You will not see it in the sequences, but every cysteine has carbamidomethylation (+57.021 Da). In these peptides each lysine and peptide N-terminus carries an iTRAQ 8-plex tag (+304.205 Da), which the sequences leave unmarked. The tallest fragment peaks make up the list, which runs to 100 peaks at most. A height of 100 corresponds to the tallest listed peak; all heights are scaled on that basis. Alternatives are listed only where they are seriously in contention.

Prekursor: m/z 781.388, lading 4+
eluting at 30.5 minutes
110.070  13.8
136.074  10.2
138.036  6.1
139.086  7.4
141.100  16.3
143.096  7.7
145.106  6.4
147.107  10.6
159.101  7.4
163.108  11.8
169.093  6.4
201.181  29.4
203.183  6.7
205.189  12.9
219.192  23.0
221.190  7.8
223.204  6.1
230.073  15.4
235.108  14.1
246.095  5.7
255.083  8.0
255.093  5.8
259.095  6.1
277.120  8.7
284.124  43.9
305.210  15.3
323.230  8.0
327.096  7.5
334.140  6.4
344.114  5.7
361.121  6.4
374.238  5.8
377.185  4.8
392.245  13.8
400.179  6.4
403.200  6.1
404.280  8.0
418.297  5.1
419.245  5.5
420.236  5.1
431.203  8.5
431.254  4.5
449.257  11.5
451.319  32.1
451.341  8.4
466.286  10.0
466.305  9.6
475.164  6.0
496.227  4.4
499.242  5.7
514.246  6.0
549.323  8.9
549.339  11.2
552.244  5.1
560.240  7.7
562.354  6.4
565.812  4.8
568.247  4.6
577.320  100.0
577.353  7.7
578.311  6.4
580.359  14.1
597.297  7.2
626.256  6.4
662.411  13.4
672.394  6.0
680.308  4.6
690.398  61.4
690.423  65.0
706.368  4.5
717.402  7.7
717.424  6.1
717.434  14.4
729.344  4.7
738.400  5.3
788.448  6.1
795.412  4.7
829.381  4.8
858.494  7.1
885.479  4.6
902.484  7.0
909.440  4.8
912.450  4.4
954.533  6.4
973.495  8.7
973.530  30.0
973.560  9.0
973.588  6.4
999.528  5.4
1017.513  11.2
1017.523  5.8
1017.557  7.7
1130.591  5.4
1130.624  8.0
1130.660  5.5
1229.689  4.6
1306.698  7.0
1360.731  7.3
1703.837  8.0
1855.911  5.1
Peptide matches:
1. SGQLPADFEGLNDNMVLDNAHEK (0.99)
Modifications: only the fixed ones; Elemental formula: C120[13C]14H212N36[15N]2O45S; Bond coverage: 17 of 22; Measured neutral mass: 3121.523 Da; Order taken from the database: P5-A6, F8-L11, D13-N14
Peak identities:
ion	m/z
y1	451.32
y2	580.36
y3	717.42
y4	788.45
y5	902.48
y6	1017.52
y7	1130.62
y7++	565.81
y8	1229.69
y9	1360.73
y11++	795.41
y12	1703.84
b1	392.25
b2	449.26
b3	577.32
b4	690.40
b6	858.49
b7	973.53
y2-H2O	562.35
y5-NH3	885.48
y6-H2O	999.53
y14-H2O	1855.91
b2-H2O	431.25
b4-H2O	672.39
a3	549.32
a4	662.41
PAD internal	284.12
ADF internal	334.14
DNM internal	361.12
NDNM internal	475.16
PADFE internal	560.24
imm(H)	110.07

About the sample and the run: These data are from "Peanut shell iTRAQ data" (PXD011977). Taxonomy: Arachis hypogaea. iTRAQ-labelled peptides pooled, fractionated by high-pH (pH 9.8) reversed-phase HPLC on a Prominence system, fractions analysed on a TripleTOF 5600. Peptides were produced with trypsin as the protease. Recorded on TripleTOF 5600.